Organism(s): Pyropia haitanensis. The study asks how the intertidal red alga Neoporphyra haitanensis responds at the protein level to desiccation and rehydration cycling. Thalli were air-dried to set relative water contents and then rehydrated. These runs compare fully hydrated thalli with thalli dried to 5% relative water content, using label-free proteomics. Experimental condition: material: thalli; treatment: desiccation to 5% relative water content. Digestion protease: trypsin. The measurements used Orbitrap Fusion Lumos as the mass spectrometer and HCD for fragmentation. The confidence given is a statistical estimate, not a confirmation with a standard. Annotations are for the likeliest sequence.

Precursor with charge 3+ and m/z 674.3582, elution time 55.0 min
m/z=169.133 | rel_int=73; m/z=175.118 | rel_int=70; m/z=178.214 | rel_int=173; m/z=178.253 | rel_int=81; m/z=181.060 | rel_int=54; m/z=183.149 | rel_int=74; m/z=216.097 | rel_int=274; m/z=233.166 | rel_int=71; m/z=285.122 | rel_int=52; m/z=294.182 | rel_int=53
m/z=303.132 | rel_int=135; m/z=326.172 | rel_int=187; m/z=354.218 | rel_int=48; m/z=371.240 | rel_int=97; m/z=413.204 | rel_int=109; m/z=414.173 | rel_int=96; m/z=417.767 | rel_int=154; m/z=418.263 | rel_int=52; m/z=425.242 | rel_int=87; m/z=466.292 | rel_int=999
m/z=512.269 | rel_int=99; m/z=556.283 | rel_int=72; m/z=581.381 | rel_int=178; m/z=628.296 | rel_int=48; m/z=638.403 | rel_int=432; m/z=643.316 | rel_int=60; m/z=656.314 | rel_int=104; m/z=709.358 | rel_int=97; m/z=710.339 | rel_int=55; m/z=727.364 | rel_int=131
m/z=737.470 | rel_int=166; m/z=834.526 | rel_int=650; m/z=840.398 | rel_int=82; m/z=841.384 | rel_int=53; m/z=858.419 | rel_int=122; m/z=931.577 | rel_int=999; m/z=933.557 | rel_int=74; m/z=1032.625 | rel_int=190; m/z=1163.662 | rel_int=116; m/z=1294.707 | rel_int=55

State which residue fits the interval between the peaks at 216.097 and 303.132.
Difference 87.035, in line with serine (S) (residue mass 87.032).

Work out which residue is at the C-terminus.
Arginine [R].

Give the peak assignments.
y1 175.118 | y3 371.240 | y5 581.381 | y6 638.403 | y7 737.470 | y8 834.526 | y8^2 417.767 | y9 931.577 | y9^2 466.292 | y10 1032.625 | y11 1163.662 | y12 1294.707 | b2 216.097 | b3 303.132 | b6 628.296 | b7 727.364 | b8 858.419 | y3-NH3 354.218 | b3-H2O 285.122 | b7-H2O 709.358 | b7-NH3 710.339 | b8-H2O 840.398 | b8-NH3 841.384 | internal PPV 294.182 | internal PID 326.172 | internal SPID 413.204 | internal PIDV 425.242 | internal PIDVM 556.283

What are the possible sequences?
SQSPIDVMMTPPVGPLPVR
Chance of being right: 99%

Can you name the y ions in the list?
y1, y3, y5, y6, y7, y8, y9, y10, y11 and y12.

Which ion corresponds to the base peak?
The ion y9 gives the peak at m/z 931.577; it corresponds to the last 9 residues (PPVGPLPVR), charge 1+.